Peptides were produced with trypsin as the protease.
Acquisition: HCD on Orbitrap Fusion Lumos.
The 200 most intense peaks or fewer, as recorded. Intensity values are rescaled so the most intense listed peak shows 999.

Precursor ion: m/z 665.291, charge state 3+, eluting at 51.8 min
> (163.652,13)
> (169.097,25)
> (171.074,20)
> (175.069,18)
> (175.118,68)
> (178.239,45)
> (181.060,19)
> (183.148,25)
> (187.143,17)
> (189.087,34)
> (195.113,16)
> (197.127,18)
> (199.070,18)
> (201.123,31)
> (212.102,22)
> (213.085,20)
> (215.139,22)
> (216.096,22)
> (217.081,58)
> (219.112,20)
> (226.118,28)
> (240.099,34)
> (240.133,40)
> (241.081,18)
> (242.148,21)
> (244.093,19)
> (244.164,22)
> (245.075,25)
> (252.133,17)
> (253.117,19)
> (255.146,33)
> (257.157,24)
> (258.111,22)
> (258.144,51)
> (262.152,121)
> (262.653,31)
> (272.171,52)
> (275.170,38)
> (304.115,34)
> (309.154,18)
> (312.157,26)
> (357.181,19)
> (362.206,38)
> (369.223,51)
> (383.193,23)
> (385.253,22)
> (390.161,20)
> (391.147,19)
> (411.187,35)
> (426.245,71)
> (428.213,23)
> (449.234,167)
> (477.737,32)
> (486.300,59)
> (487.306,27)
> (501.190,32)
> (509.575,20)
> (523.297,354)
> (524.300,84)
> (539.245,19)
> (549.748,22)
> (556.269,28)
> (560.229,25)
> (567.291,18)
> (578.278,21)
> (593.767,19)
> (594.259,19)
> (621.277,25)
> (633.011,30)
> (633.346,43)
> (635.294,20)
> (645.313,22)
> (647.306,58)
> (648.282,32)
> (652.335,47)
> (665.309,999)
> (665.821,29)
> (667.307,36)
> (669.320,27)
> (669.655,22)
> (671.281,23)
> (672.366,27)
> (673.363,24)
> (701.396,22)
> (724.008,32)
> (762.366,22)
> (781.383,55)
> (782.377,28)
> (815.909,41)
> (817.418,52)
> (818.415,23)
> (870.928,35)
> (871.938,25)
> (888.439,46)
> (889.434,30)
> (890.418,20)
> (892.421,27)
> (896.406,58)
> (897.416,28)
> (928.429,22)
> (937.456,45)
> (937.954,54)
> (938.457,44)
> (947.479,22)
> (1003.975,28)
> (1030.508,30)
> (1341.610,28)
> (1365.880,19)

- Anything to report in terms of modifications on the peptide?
  Yes. To be listed: phosphorylation on S8.

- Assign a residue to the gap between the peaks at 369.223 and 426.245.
  The spacing of 57.022 matches glycine (G), whose residue mass is 57.021.

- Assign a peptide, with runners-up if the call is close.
    QEAVQEVS(+79.97)FDEEPGPPR - 0.99

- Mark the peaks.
  175.118 = y1; 272.171 = y2; 369.223 = y3; 426.245 = y4; 523.297 = y5; 262.152 = y5^2+; 652.335 = y6; 781.383 = y7; 896.406 = y8; 258.111 = b2; 428.213 = b4; 556.269 = b5; 255.146 = y2-NH3; 240.099 = b2-H2O; 241.081 = b2-NH3; 411.187 = b4-NH3; 539.245 = b5-NH3; 667.307 = b6-H2O; 252.133 = int PGP; 262.653 = y5^2+ 13C; 524.300 = y5 13C; 897.416 = y8 13C

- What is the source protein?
  Microtubule-associated serine/threonine-protein kinase 3 (Mast3, Q3U214), residues 1282 to 1298.

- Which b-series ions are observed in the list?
  b2, b4 and b5.

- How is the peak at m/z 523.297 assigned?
  Assignment for m/z 523.297: y5, i.e. the last 5 residues (PGPPR), charge 1+.

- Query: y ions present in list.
  y1, y2, y3, y4, y5, y6, y7 and y8.